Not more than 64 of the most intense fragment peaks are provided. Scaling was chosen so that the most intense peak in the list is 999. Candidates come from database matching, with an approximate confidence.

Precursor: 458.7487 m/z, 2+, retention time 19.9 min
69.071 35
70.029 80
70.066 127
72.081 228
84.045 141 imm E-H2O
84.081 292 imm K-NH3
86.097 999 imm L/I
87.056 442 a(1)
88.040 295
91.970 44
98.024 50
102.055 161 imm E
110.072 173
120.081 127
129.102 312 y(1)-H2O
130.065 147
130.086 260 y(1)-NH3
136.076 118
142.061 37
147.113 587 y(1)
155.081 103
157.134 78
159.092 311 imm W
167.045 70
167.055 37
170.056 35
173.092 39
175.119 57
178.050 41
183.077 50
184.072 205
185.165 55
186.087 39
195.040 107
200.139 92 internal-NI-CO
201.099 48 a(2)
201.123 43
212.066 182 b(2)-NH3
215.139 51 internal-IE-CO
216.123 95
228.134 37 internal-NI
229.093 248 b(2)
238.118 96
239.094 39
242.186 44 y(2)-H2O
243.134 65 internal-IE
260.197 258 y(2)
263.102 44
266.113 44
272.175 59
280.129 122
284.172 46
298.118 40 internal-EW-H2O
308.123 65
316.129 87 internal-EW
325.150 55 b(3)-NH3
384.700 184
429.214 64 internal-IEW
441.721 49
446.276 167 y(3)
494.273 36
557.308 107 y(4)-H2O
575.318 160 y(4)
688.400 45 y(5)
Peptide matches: {"NNIEWLK": "very strong"}
Mods: none | Formula: C42H65N11O12 | Monoisotopic mass: 915.4814 Da | Precursor error: +1.6 ppm | Share of listed intensity explained: 61% | Bond coverage: 5 of 6 | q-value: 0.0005 | Measured neutral mass: 915.483 Da

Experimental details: Proteins were cut into peptides with trypsin. The mass spectrometer used was Q Exactive, with HCD as the fragmentation method.